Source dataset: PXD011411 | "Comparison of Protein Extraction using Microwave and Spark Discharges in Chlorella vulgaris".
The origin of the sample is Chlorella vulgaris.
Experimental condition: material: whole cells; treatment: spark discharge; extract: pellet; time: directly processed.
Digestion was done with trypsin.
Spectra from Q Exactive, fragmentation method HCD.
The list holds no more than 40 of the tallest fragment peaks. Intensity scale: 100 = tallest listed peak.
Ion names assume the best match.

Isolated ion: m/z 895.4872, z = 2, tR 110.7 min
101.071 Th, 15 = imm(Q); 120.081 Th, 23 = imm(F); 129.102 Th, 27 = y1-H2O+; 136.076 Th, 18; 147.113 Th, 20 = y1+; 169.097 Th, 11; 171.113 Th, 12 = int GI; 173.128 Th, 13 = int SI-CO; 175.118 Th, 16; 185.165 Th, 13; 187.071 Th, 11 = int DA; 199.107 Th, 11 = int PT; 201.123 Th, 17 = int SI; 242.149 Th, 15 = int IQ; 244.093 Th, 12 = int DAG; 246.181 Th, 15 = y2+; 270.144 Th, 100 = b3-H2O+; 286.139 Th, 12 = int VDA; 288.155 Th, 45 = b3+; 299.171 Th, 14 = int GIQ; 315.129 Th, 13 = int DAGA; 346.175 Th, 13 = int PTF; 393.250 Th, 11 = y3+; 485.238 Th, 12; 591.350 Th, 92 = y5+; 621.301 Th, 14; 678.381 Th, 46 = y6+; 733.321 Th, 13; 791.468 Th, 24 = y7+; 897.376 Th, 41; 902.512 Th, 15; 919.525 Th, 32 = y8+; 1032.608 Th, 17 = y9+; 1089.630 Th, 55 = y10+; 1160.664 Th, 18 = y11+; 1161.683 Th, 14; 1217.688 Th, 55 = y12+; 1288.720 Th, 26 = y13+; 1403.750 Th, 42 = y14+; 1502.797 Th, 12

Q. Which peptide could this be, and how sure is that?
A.
1. SSIVDAGAGIQLSPTFVK, probability 0.99

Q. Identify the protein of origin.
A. Glyceraldehyde-3-phosphate dehydrogenase (D9Q98_003524, A0A9D4TSS6), residues 346 to 363.

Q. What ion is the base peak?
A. At m/z 270.144 the ion is b3-H2O+, which denotes the first 3 residues (SSI), charge 1+ after loss of water.